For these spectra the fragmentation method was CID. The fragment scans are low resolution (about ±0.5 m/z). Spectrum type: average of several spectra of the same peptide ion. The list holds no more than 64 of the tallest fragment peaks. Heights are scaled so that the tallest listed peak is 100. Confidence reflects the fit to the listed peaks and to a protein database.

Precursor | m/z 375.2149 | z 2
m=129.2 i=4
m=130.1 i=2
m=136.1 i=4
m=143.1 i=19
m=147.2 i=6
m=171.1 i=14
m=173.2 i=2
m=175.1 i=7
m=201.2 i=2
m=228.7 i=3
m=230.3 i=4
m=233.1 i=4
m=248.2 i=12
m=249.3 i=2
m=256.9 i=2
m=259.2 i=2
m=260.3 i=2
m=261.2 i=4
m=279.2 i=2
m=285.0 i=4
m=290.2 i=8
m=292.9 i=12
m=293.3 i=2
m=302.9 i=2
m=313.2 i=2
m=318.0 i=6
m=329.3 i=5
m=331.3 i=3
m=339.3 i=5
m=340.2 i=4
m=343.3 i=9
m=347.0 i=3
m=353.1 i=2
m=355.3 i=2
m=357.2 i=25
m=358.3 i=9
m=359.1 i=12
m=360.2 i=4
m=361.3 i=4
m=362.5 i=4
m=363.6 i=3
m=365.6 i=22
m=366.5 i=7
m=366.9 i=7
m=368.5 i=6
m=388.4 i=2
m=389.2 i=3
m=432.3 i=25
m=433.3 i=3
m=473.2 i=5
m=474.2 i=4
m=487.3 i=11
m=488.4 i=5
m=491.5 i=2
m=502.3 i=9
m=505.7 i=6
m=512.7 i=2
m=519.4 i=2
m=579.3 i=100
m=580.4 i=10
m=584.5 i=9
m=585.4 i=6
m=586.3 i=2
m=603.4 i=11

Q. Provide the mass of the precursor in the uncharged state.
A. The value is 748.415 Da, the product of (m/z − 1.00728) and 2.

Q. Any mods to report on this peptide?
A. Yes, this peptide has oxidation on M3.

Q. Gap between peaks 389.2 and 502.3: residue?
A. Gap: 113.1 | Match: leucine or isoleucine (L/I) | Residue mass: 113.1

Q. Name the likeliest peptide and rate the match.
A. GLM[Oxidation]AITK (high, 99%)

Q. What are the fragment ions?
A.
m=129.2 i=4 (?)
m=130.1 i=2 (?)
m=136.1 i=4 (?)
m=143.1 i=19 (a_2)
m=147.2 i=6 (y_1)
m=171.1 i=14 (b_2)
m=173.2 i=2 (?)
m=175.1 i=7 (?)
m=201.2 i=2 (?)
m=228.7 i=3 (?)
m=230.3 i=4 (?)
m=233.1 i=4 (?)
m=248.2 i=12 (y_2)
m=249.3 i=2 (?)
m=256.9 i=2 (?)
m=259.2 i=2 (?)
m=260.3 i=2 (?)
m=261.2 i=4 (?)
m=279.2 i=2 (?)
m=285.0 i=4 (?)
m=290.2 i=8 (a_3)
m=292.9 i=12 (?)
m=293.3 i=2 (?)
m=302.9 i=2 (?)
m=313.2 i=2 (?)
m=318.0 i=6 (?)
m=329.3 i=5 (?)
m=331.3 i=3 (?)
m=339.3 i=5 (?)
m=340.2 i=4 (?)
m=343.3 i=9 (y_3-H2O)
m=347.0 i=3 (?)
m=353.1 i=2 (?)
m=355.3 i=2 (?)
m=357.2 i=25 (?)
m=358.3 i=9 (?)
m=359.1 i=12 (?)
m=360.2 i=4 (?)
m=361.3 i=4 (y_3)
m=362.5 i=4 (?)
m=363.6 i=3 (?)
m=365.6 i=22 (?)
m=366.5 i=7 (?)
m=366.9 i=7 (?)
m=368.5 i=6 (?)
m=388.4 i=2 (?)
m=389.2 i=3 (b_4)
m=432.3 i=25 (y_4)
m=433.3 i=3 (y_4 M+1)
m=473.2 i=5 (?)
m=474.2 i=4 (?)
m=487.3 i=11 (?)
m=488.4 i=5 (?)
m=491.5 i=2 (?)
m=502.3 i=9 (b_5)
m=505.7 i=6 (?)
m=512.7 i=2 (?)
m=519.4 i=2 (?)
m=579.3 i=100 (y_5)
m=580.4 i=10 (y_5 M+1)
m=584.5 i=9 (?)
m=585.4 i=6 (?)
m=586.3 i=2 (?)
m=603.4 i=11 (b_6)